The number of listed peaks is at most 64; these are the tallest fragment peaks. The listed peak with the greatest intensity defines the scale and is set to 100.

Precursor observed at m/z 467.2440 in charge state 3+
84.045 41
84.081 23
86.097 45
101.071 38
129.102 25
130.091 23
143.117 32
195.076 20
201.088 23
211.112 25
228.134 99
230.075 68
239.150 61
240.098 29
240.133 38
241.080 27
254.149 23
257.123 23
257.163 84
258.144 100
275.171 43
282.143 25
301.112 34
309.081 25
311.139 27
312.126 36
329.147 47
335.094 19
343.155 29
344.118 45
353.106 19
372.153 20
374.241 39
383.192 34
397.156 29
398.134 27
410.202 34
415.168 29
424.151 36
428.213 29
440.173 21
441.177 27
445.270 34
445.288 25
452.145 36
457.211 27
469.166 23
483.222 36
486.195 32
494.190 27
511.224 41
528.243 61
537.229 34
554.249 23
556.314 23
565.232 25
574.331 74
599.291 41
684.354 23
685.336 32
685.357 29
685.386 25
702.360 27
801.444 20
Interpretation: LNDNAAVQEAVQK
Conf.: 0.99
Mods: none | Chemical formula: C58H98N18O22 | Theoretical neutral mass: 1398.7103 Da | Cleavages seen: 9 of 12 | Source protein: Foldase protein PrsA (prsA, P24327) | Residues: 245-257 | Species: Bacillus subtilis | Observed mass: 1398.710 Da | Order not fixed by the main ion series: L1-N2, V7-Q8, Q12-K13
What each peak is:
imm(E-H2O) 84.045
imm(K-NH3) 84.081
imm(L/I) 86.097
imm(Q) 101.071
y1-H2O 129.102
b2 228.134
int NAA 257.123
y2-H2O 257.163
y2-NH3 258.144
y2 275.171
int DNA 301.112
int QEA 329.147
b3 343.155
int NDN 344.118
int DNAA 372.153
y3 374.241
int AVQE 428.213
b4-NH3 440.173
y4 445.270
b4 457.211
b5-NH3 511.224
b5 528.243
y5-H2O 556.314
y5 574.331
y6-H2O 684.354
y6-NH3 685.357
y7 801.444

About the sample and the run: Origin (species): Bacillus subtilis. Recorded for this sample: extract: phosphopeptide enrichment. Protein digestion was performed with trypsin. The data come from TripleTOF 5600.